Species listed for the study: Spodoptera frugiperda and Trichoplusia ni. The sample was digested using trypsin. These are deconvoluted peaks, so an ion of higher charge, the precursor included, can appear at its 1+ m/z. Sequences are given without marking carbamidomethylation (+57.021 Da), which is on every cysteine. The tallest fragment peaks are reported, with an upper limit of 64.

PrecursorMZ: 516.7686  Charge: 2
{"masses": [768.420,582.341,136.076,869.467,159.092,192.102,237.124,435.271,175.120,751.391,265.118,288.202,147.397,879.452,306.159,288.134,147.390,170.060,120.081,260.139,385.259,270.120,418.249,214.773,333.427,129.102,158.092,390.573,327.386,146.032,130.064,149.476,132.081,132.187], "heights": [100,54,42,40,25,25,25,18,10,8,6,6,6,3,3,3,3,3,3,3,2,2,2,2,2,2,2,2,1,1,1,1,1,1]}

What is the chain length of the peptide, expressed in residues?
7 amino acid residues.

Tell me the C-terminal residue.
That is arginine (R).

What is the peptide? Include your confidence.
YTWFFLR
Confidence in the match: 99%

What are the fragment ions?
175.120 [y1+], 288.202 [y2+], 435.271 [y3+], 582.341 [y4+], 768.420 [y5+], 869.467 [y6+], 265.118 [b2+], 158.092 [y1-NH3+], 418.249 [y3-NH3+], 751.391 [y5-NH3+], 237.124 [a2+], 260.139 [TW-CO internal], 288.134 [TW internal], 120.081 [Imm-F], 136.076 [Imm-Y], 159.092 [Imm-W]

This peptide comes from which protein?
Protein transport protein Sec31A isoform X1 (LOC118271775, A0A9R0D7X8, Spodoptera frugiperda), residues 464 to 470 (not unique: other genes encoding it, 2).

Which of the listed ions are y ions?
y1, y2, y3, y4, y5 and y6.

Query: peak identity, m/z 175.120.
It is y1+ at m/z 175.120: the last residue (R), charge 1+.